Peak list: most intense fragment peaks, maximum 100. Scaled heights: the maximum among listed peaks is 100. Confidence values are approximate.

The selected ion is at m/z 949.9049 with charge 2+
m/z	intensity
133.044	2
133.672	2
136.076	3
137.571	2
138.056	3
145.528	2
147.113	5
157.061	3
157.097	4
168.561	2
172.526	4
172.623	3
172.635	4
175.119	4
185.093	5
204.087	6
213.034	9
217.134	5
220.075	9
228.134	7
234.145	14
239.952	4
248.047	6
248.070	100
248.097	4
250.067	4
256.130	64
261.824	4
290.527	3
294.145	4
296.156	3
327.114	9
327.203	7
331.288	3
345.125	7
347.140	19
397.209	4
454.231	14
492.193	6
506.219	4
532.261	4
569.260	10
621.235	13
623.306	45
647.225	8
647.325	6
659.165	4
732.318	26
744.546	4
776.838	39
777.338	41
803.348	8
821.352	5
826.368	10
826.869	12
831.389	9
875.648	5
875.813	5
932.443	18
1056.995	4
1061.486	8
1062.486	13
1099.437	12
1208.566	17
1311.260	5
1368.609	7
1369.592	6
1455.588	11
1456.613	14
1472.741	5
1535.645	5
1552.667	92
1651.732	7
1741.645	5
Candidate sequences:
1) SC[Carbamidomethyl]VPSC[Carbamidomethyl]FETVYDGYSK | very strong, 99%
PTMs: carbamidomethylation on C2 and carbamidomethylation on C6
Monoisotopic mass: 1897.7863 Da
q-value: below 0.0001
Protein match: Ly-6/neurotoxin-like protein 1 (Lynx1, P0DP60)
Protein positions: 63-78
Protein's organism: Mus musculus
Precursor neutral mass: 1897.795 Da
Residues the ladder does not order: S1-C2, P4-F7
Ions assigned: 147.113: y1 | 234.145: y2 | 397.209: y3 | 454.231: y4 | 569.260: y5 | 732.318: y6 | 831.389: y7 | 932.443: y8 | 1061.486: y9 | 1552.667: y13 | 776.838: y13(2+) | 1651.732: y14 | 826.368: y14(2+) | 248.070: b2 | 347.140: b3 | 1535.645: y13-NH3 | 220.075: a2 | 157.097: int. PS-CO | 185.093: int. PS | 327.114: int. PSC[Carbamidomethyl]-H2O | 345.125: int. PSC[Carbamidomethyl] | 492.193: int. PSC[Carbamidomethyl]F | 621.235: int. PSC[Carbamidomethyl]FE | 133.044: imm(C(cam)) | 136.076: imm(Y) | 777.338: y13(2+) M+1 | 826.869: y14(2+) M+1

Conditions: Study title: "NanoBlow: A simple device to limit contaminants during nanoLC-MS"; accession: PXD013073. The sample was taken from Mus musculus. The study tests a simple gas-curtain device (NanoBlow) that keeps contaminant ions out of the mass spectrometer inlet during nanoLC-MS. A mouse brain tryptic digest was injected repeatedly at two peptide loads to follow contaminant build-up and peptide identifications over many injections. Recorded for this sample: material: brain tryptic digest; dose: 100 ng peptide injected. Digested with trypsin. Fragmentation was carried out by HCD, with Q Exactive as the instrument.